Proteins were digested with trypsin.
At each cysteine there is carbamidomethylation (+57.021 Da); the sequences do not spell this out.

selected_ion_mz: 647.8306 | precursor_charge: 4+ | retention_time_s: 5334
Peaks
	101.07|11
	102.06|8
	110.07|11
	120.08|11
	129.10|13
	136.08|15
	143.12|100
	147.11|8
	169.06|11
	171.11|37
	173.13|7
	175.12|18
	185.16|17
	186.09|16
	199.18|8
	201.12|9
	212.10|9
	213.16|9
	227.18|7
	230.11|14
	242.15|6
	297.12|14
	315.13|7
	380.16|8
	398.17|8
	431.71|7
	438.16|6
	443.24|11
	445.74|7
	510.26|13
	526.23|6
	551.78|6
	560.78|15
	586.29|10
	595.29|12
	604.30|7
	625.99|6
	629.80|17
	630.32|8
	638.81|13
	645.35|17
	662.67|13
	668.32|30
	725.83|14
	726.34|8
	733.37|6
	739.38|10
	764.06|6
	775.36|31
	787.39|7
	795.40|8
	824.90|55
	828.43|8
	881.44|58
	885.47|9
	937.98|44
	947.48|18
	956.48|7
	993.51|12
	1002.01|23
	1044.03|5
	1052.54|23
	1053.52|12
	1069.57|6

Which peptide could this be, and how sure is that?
{"AVEGQTQLLVVDKETDEELCRR": "99%"}

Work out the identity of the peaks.
Q immonium (101.07); E immonium (102.06); a2 (143.12); b2 (171.11); y1 (175.12); int LV-CO (185.16); int GQ (186.09); int LL-CO (199.18); int QT-H2O (212.10); int LV (213.16); int LL (227.18); int QT (230.11); int QL (242.15); int EGQ-H2O (297.12); int EGQ (315.13); y6++ (431.71); b6 (586.29); y10++ (668.32); y11++ (725.83); y5 (733.37); y12++ (775.36); y13++ (824.90); y14++ (881.44); y15++ (937.98); y16-NH3++ (993.51); y16++ (1002.01); y17-NH3++ (1044.03); y17++ (1052.54)

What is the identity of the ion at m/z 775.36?
Ion: y12++. m/z: 775.36. Corresponds to the last 12 residues (VDKETDEELCRR), charge 2+.

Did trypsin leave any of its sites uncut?
2 missed, following K13 and R21.

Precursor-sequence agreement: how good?
That is an error of +0.8 ppm, since the calculated m/z is 647.8301.

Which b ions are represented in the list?
b2 and b6.